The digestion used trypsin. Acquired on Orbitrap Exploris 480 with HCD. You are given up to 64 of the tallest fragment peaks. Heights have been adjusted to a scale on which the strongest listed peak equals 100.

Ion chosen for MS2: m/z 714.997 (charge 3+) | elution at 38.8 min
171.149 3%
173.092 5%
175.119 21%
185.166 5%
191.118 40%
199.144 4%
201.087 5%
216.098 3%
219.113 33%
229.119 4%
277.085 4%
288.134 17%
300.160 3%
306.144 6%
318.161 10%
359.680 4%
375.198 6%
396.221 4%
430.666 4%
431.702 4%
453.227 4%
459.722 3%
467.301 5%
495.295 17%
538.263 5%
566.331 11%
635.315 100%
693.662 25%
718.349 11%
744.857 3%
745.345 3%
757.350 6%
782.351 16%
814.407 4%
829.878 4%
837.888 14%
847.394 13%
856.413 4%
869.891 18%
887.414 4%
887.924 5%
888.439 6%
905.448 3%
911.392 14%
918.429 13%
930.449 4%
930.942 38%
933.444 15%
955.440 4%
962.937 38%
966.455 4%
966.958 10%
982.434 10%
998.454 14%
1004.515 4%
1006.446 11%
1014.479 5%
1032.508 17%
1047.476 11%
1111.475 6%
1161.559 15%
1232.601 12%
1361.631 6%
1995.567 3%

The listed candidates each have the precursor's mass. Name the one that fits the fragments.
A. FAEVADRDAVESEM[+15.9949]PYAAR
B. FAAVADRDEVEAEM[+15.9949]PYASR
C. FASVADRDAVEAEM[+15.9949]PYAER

Best fit: C
The b and y ion matches total 4 for A, 4 for B and 20 for C.

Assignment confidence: 0.99
Annotated peaks: y1 at 175.119; y3 at 375.198; y4 at 538.263; y5 at 635.315; y5^2 at 318.161; y6 at 782.351; y7 at 911.392; y8 at 982.434; y9 at 1111.475; y15^2 at 869.891; y17^2 at 962.937; y18^2 at 998.454; b2 at 219.113; b3 at 306.144; b8^2 at 431.702; b9 at 933.444; b10 at 1032.508; b11 at 1161.559; b12 at 1232.601; b13 at 1361.631; y6-CH4SO at 718.349; y7-CH4SO at 847.394; y8-CH4SO at 918.429; y9-CH4SO at 1047.476; y15-CH4SO^2 at 837.888; y17-CH4SO^2 at 930.942; y18-CH4SO^2 at 966.455; b3-H2O at 288.134; a2 at 191.118; a9 at 905.448; a10 at 1004.515; precursor-CH4SO^3 at 693.662; EA-CO internal at 173.092; EA internal at 201.087; VE internal at 229.119; EM[+15.9949] internal at 277.085